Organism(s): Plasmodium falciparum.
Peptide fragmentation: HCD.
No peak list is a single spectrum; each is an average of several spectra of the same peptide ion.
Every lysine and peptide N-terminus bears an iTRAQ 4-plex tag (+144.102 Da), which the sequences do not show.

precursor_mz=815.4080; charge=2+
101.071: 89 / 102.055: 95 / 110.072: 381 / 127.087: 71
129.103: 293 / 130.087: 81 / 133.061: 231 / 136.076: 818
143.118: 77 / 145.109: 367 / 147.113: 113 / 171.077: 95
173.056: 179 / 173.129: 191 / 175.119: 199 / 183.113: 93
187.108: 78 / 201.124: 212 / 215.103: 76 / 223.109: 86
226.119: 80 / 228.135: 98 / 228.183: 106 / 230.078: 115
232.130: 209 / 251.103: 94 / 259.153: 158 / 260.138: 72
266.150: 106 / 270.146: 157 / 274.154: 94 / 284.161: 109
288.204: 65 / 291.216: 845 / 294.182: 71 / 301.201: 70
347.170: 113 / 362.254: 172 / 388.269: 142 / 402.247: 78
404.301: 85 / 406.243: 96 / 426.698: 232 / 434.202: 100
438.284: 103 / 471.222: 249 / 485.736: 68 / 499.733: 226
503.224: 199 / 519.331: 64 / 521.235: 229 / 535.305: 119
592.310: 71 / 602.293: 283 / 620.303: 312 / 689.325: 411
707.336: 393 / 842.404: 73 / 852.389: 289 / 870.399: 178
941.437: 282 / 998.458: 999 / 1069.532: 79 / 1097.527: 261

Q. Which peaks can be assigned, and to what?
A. 133.061 y1; 136.076 imm(Y); 145.109 whole tag; 173.129 int(IS-28); 183.113 int(IS-18); 187.108 int(SV); 201.124 int(IS); 215.103 y2-17; 223.109 int(SY-28); 228.135 int(AGV); 232.130 y2; 251.103 int(SY); 347.170 b2; 434.202 b3; 503.224 b4-18; 521.235 b4; 592.310 a5; 602.293 b5-18; 620.303 b5; 689.325 b6-18; 707.336 b6; 842.404 a7; 852.389 b7-18; 870.399 b7; 941.437 b8; 998.458 b9; 1069.532 a10; 1097.527 b10

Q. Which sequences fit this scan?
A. SDSSVSYAGVISTVN (0.99)

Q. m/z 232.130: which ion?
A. The peak at m/z 232.130 belongs to y2, i.e. the last 2 residues (VN), charge 1+.